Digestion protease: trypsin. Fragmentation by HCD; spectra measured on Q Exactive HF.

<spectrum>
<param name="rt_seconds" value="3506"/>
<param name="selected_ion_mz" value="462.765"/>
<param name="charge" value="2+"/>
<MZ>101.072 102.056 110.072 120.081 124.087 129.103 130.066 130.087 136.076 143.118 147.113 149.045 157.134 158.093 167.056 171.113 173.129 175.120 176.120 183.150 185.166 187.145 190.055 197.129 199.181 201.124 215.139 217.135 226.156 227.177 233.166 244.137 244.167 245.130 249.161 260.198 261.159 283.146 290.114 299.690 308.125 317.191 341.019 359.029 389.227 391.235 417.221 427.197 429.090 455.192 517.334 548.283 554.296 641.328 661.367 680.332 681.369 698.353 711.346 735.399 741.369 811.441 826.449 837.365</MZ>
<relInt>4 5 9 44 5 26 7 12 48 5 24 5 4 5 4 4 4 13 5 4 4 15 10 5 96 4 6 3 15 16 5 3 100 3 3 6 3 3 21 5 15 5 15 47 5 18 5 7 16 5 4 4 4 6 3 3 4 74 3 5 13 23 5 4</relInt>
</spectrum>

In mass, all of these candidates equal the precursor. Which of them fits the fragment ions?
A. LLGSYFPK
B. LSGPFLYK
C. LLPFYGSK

Answer: A, LLGSYFPK.

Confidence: 99%
Peak annotations: {"imm F": 120.081, "y1-H2O": 129.103, "y1-NH3": 130.087, "imm Y": 136.076, "LG-CO internal": 143.118, "y1": 147.113, "LG internal": 171.113, "a2": 199.181, "FP-CO internal": 217.135, "y2-H2O": 226.156, "b2": 227.177, "y2": 244.167, "FP internal": 245.130, "GSY-H2O internal": 290.114, "GSY internal": 308.125, "y3": 391.235, "GSYF internal": 455.192, "y4": 554.296, "y5": 641.328, "b6": 681.369, "y6": 698.353, "y7": 811.441}